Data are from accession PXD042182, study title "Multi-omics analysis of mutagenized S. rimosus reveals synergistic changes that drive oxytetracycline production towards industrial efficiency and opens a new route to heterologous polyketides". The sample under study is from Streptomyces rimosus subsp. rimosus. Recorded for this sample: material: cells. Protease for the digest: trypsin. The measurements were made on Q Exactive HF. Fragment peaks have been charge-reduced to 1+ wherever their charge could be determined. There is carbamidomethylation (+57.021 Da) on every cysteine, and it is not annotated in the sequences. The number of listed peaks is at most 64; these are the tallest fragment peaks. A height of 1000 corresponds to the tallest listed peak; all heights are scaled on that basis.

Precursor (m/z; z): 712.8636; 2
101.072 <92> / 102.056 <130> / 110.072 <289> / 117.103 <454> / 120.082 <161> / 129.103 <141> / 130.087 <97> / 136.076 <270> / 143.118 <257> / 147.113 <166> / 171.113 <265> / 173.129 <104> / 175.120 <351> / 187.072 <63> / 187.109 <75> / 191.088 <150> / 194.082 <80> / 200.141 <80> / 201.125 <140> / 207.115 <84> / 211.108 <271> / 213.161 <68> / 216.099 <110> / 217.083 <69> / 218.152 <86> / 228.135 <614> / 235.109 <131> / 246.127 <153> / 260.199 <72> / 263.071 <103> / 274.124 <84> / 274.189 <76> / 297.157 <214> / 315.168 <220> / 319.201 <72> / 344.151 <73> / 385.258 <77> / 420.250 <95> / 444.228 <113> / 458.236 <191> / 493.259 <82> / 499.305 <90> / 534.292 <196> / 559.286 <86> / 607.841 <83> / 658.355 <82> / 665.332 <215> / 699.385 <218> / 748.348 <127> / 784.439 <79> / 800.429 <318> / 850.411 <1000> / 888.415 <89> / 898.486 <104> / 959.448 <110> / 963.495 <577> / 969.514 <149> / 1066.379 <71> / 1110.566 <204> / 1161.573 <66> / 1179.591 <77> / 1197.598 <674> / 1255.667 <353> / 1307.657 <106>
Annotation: 147.113 y1, 218.152 y2, 319.201 y3, 420.250 y4, 534.292 y5, 665.332 y6, 850.411 y8, 963.495 y9, 1110.566 y10, 1197.598 y11, 228.135 b2, 315.168 b3, 129.103 y1-H2O, 130.087 y1-NH3, 201.125 y2-NH3, 1179.591 y11-H2O, 1307.657 y12-H2O, 211.108 b2-NH3, 297.157 b3-H2O, 444.228 b4-H2O, 200.141 a2, 143.118 internal IG-CO, 171.113 internal IG, 207.115 internal SF-CO, 216.099 internal QS, 235.109 internal SF, 101.072 Q immonium, 120.082 F immonium
Candidates, best first:
  VQSFIGQMNTTAK: very high
PTMs: none; Error: -0.2 ppm; Observed mass: 1423.713 Da